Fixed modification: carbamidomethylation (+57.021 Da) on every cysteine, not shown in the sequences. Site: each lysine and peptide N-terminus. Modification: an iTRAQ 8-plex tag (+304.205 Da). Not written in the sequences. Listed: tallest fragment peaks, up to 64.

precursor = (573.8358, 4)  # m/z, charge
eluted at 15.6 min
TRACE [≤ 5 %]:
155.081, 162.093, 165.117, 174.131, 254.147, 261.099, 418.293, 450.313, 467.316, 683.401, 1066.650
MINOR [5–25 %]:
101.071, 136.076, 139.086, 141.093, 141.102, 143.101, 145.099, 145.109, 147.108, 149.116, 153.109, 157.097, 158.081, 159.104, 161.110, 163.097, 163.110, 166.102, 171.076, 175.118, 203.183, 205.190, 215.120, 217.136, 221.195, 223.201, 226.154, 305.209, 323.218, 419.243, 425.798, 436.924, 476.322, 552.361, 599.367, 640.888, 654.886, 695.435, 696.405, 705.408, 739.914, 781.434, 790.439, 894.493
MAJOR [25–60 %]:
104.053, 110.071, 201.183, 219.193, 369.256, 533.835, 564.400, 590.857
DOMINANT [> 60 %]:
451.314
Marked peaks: immonium Q 101.071 | immonium M 104.053 | intact tag 305.209 | b1²⁺ 369.256 | b2²⁺ 425.798 | y1 451.314 | b3-H2O²⁺ 467.316 | b3²⁺ 476.322 | b4²⁺ 533.835 | y2 564.400 | b5²⁺ 590.857 | b6²⁺ 654.886 | y3 695.435 | b7-H2O²⁺ 696.405 | b7²⁺ 705.408 | b8-H2O²⁺ 739.914 | b9-H2O²⁺ 790.439
Peptide matches: {"KLTDNQTSTMIK": "99%"}
Chemical formula: C78[13C]21H174N25[15N]3O30S
Theoretical neutral mass: 2291.3287 Da
Explained intensity: 40%
Bonds covered: 10 of 11

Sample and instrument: The protein sample was treated with trypsin for digestion. The measurements were made on Q Exactive.